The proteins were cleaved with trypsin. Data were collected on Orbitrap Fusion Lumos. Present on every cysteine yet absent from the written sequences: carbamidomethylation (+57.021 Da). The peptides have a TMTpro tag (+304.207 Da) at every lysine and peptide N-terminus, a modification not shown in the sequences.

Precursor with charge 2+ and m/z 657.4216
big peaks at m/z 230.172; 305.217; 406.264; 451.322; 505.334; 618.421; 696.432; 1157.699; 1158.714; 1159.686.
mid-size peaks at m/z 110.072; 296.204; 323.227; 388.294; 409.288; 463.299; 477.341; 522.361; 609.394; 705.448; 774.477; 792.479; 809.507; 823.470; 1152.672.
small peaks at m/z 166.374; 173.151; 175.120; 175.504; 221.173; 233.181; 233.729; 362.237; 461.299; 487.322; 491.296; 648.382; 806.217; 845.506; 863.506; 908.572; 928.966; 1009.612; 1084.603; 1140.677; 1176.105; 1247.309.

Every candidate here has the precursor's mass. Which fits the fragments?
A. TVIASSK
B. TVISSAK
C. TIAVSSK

It is B, TVISSAK.

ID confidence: 0.99
Peak assignments:
406.264,b1
305.217,cleaved tag
505.334,b2
451.322,y1
696.432,y4
618.421,b3
609.394,y3
809.507,y5
705.448,b4
522.361,y2
792.479,b5
477.341,a2
774.477,b5-H2O
487.322,b2-H2O
908.572,y6
845.506,b6-H2O
863.506,b6